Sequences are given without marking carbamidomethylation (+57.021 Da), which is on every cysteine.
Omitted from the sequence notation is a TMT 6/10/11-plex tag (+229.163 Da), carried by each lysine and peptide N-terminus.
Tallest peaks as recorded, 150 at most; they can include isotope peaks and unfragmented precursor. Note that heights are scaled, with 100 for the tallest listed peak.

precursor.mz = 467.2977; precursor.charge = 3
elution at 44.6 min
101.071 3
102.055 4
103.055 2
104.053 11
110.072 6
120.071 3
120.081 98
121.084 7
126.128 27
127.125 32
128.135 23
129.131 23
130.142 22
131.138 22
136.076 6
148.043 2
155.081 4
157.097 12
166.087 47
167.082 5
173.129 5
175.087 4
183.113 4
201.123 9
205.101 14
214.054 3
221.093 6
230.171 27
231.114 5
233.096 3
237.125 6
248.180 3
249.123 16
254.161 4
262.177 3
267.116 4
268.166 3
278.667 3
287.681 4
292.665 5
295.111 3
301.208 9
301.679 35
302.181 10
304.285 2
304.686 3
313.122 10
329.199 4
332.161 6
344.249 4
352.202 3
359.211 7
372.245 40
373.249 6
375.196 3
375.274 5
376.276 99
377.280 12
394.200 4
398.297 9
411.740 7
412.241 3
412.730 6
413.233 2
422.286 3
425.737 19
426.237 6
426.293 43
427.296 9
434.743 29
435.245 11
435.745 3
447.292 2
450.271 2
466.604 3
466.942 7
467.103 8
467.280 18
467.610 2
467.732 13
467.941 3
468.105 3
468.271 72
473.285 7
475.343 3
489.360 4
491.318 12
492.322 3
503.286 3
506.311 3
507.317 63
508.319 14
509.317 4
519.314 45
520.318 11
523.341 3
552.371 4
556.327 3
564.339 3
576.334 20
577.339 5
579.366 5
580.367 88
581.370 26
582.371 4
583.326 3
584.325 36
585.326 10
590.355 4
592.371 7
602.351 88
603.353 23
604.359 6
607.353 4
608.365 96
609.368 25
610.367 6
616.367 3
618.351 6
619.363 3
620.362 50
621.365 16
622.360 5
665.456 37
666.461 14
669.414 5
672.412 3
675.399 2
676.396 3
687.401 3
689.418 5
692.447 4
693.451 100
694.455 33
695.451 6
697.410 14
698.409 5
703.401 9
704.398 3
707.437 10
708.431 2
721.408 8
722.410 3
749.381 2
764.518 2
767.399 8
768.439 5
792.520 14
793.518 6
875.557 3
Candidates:
1) PVPGLVTMK - firm, 99%
Chemical formula: C59[13C]8H116N12[15N]2O15S | Monoisotopic mass: 1398.8674 Da | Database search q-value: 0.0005 | Observed mass: 1398.871 Da | Order taken from the database: P1-V2
Fragment matches: 376.28 [y1] | 507.32 [y2] | 254.16 [y2++] | 608.37 [y3] | 304.69 [y3++] | 707.44 [y4] | 426.29 [b2] | 523.34 [b3] | 580.37 [b4] | 693.45 [b5] | 792.52 [b6] | 590.36 [y3-H2O] | 689.42 [y4-H2O] | 875.56 [b7-H2O] | 398.30 [a2] | 552.37 [a4] | 665.46 [a5] | 268.17 [internal PGL] | 104.05 [immonium M] | 230.17 [tag ion] | 126.13 [reporter] | 127.13 [reporter] | 128.14 [reporter] | 129.13 [reporter] | 130.14 [reporter] | 131.14 [reporter] | 377.28 [y1 iso1] | 427.30 [b2 iso1] | 508.32 [y2 iso1] | 581.37 [b4 iso1] | 582.37 [b4 iso2] | 609.37 [y3 iso1] | 610.37 [y3 iso2] | 666.46 [a5 iso1] | 694.46 [b5 iso1] | 793.52 [b6 iso1]

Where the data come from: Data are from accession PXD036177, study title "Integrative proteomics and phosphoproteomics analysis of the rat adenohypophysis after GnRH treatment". The sample was taken from Rattus norvegicus. Sample conditions: material: adenohypophysis; multiplexed conditions: negative control and GnRH (gonadorelin) treated. Enzymatic digestion was performed using trypsin. The peptide ions were fragmented by HCD; the mass spectrometer was Q Exactive HF.